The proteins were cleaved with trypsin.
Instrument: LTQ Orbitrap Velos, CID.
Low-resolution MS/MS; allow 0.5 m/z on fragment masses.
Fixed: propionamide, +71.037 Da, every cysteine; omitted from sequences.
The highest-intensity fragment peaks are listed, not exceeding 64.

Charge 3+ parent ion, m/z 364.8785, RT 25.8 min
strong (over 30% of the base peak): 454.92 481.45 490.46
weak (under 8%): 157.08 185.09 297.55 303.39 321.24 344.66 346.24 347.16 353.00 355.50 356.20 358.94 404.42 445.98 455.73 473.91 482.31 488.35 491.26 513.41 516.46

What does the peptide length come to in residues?
A total of 9 residues.

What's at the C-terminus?
Lysine, i.e. K.

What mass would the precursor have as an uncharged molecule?
It comes to 1091.614 Da, via (m/z − 1.00728) × 3.

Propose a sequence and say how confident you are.
IATYRPFPK
Reliability: 0.98

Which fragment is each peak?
{"404.42": "y6 2+", "454.92": "y7 2+", "490.46": "y8 2+", "185.09": "b2", "473.91": "b8 2+", "481.45": "y8-H2O 2+", "157.08": "a2", "358.94": "precursor-H2O 3+"}

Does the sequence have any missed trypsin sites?
Zero.